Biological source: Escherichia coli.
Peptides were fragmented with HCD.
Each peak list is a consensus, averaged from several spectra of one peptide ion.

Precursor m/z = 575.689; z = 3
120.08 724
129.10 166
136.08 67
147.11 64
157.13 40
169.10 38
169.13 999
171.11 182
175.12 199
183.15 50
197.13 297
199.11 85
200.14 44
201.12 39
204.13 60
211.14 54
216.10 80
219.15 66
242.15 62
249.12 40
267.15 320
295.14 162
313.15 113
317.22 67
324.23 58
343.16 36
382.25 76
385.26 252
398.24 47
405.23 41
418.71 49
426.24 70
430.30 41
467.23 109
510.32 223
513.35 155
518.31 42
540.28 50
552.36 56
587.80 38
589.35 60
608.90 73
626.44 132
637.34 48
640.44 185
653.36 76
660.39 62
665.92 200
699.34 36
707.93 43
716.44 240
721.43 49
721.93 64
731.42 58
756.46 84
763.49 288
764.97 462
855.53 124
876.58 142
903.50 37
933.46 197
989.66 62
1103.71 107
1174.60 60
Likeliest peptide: PVPTNLNLIHLKPLR
Conf.: 99%
Other candidates: n/a
Calculated monoisotopic mass: 1724.0461 Da | Protein match: Flagellar motor switch protein FliM (fliM, P06974) | Location: 97-111 | Species: Escherichia coli | Residues whose order the peaks leave open: P1-V2, P13-L14
Marked peaks: y1 at 175.12, y3 at 385.26, y4 at 513.35, y5 at 626.44, y6 at 763.49, y6^2 at 382.25, y7 at 876.58, y8 at 989.66, y9 at 1103.71, y9^2 at 552.36, y10^2 at 608.90, y11^2 at 665.92, y12^2 at 716.44, y13^2 at 764.97, y13^3 at 510.32, b2 at 197.13, y12-NH3^2 at 707.93, y13-NH3^2 at 756.46, a2 at 169.13, internal PT-CO at 171.11, internal PL-CO at 183.15, internal PT at 199.11, internal PL at 211.14, internal TN at 216.10, internal PTN-H2O at 295.14, internal PTN at 313.15, internal PTNL at 426.24, internal PTNLN at 540.28, internal PTNLNL at 653.36